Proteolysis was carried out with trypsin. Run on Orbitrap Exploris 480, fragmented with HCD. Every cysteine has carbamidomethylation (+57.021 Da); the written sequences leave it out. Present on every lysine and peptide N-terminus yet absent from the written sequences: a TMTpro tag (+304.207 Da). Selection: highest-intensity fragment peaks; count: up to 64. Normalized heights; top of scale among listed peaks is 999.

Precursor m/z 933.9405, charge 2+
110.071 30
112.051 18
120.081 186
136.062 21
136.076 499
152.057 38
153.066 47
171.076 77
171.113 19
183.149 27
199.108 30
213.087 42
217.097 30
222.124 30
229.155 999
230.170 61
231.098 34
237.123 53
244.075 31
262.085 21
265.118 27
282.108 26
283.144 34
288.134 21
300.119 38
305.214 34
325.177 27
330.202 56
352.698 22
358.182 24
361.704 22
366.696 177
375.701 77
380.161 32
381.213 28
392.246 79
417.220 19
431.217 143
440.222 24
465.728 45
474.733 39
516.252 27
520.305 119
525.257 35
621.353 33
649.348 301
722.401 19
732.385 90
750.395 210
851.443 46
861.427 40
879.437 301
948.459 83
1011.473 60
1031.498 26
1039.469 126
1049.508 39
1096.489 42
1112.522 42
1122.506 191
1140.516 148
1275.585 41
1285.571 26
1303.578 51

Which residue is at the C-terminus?
That is leucine or isoleucine (L/I).

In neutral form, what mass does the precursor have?
By the relation M = (m/z − 1.00728) × 2, M is 1865.866 Da.

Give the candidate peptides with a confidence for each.
SQETECTYFSTPL
Estimated confidence: near certain, 99%

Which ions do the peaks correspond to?
imm(F) (120.081); imm(Y) (136.076); int(TP-CO) (171.113); int(TP) (199.108); int(ET-H2O) (213.087); y2 (229.155); int(ET) (231.098); int(TY-CO) (237.123); int(CT-H2O) (244.075); int(CT) (262.085); int(TY) (265.118); cleaved tag (305.214); y3 (330.202); b1 (392.246); b2 (520.305); a3 (621.353); b3 (649.348); a4 (722.401); b4-H2O (732.385); b4 (750.395); a5 (851.443); b5-H2O (861.427); b5 (879.437); a6 (1011.473); b6 (1039.469); a7 (1112.522); b7-H2O (1122.506); b7 (1140.516); a8 (1275.585); b8-H2O (1285.571); b8 (1303.578)